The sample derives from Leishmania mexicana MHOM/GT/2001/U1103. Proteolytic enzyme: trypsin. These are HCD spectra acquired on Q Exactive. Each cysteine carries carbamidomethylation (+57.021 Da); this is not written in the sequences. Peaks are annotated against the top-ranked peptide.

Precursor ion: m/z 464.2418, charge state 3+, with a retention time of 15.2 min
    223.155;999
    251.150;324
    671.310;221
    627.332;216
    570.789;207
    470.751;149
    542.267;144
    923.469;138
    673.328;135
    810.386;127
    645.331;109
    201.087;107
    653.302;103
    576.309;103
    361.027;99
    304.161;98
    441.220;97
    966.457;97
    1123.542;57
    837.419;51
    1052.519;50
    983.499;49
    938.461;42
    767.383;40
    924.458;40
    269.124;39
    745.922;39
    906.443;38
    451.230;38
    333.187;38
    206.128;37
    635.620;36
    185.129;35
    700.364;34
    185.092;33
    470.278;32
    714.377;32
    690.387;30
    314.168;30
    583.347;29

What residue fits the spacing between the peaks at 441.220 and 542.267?
Spacing 101.047 -> threonine (T), residue mass 101.048.

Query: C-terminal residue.
That is arginine (R).

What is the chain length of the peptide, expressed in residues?
Its length is 11 residues.

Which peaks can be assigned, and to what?
304.16 -> y2, 441.22 -> y3, 542.27 -> y4, 671.31 -> y5, 470.75 -> y7++, 570.79 -> y9++, 627.33 -> y10++, 251.15 -> b2, 451.23 -> b4, 653.30 -> y5-H2O, 810.39 -> y6-NH3, 923.47 -> y7-NH3, 1052.52 -> y8-NH3, 1123.54 -> y9-NH3, 223.16 -> a2, 185.13 -> int(IA), 201.09 -> int(AE)

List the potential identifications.
HIAELRETHER
Estimated confidence: good
Alternative assignments: none

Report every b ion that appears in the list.
b2 and b4.

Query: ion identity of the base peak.
mz=223.155; ion=a2; description=the first 2 residues (HI), charge 1+, minus CO

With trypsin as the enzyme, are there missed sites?
The missed-cleavage count is 1, with no cut after R6.